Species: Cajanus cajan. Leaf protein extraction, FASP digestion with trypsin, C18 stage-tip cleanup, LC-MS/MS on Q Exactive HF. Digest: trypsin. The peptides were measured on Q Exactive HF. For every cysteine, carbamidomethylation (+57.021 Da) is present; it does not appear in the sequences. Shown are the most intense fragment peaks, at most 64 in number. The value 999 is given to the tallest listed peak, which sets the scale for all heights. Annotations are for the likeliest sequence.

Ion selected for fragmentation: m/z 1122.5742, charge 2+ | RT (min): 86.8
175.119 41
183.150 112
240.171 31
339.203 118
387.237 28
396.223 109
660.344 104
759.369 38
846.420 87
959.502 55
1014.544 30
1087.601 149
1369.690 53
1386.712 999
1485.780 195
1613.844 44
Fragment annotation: y1 +R 175.12 | y6 660.34 | y7 +W 846.42 | y8 +L 959.50 | y9 +K 1087.60 | y12 +PSD 1386.71 | y13 +V 1485.78 | y14 +Q 1613.84 | y18++ 1014.54 | b7 759.37 | y12-NH3 1369.69 | int(PIQ) 339.20 | int(GPIQ) 396.22
Proposed sequence: DTFGPIQVPSDKLWGAQTQR, probability 90%
Mods: none
Cleavages seen: 9 of 19
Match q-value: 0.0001
From protein: fumarate hydratase (KK1_006899, A0A151U4H2)
Protein positions: 40-59
Species: Cajanus cajan
Precursor neutral mass: 2243.134 Da
Order not fixed by the main ion series: D1-T2, F3-I6, P9-D11, G15-Q19